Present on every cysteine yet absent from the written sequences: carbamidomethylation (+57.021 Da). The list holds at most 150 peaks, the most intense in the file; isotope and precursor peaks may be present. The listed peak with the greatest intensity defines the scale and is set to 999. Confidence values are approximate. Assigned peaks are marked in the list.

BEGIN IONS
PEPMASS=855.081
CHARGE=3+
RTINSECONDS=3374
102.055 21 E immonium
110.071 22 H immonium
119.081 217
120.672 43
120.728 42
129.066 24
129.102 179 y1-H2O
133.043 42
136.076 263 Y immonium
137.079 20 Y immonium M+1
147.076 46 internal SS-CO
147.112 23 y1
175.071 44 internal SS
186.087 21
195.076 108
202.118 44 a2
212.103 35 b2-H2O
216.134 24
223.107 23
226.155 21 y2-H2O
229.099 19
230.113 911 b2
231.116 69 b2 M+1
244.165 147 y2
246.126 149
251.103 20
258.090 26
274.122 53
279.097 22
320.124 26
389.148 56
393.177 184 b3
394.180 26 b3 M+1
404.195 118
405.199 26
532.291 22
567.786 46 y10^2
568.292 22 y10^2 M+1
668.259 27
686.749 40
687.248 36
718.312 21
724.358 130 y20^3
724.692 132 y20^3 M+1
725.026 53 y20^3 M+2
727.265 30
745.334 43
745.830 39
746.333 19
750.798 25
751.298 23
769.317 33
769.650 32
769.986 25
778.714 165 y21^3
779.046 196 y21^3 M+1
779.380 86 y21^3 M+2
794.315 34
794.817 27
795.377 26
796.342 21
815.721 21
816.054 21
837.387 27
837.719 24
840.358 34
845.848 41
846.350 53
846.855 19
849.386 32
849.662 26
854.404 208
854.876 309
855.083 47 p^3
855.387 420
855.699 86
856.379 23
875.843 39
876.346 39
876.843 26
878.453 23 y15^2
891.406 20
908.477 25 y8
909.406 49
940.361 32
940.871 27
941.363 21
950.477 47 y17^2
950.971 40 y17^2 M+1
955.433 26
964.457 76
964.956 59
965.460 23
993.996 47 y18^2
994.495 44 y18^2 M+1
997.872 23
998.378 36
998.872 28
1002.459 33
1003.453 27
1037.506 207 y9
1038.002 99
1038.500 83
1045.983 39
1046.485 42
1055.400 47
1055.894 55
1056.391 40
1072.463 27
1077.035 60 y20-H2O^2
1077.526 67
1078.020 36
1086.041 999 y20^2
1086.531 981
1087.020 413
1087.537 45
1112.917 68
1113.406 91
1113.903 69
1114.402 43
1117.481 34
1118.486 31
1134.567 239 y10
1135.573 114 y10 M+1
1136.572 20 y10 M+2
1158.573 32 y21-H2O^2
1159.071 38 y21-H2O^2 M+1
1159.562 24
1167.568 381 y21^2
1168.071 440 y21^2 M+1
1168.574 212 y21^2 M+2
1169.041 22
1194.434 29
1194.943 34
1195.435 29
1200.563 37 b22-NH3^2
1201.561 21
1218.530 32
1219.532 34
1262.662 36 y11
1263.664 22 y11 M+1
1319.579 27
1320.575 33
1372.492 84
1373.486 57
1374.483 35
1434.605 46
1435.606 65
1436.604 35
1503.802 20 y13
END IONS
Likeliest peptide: TQYPSSGSHDQLKPELSFSTEPK
Posterior probability: 0.99
PTMs: none; Formula: C112H171N29O40; Calculated mass: 2562.2238 Da; Share of listed intensity explained: 48%; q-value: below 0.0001; Neutral mass: 2562.221 Da
Likely also present: CLDTTDFCYKPCK (2+), giving b2 274.122, b3 389.148, y3 404.195, y4 532.291, y6 855.387, y7 1002.459, y8 1117.481, y9 1218.530, y10 1319.579, y11 1434.605

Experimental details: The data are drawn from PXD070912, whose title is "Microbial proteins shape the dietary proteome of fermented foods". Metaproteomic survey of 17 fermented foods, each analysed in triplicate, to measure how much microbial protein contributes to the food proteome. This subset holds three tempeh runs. Sample conditions: material: tempeh; extract: SDS lysate, S-Trap tryptic peptides. Cleavage enzyme: trypsin. For these measurements the instrument was Orbitrap Exploris 480 and fragmentation was done by HCD.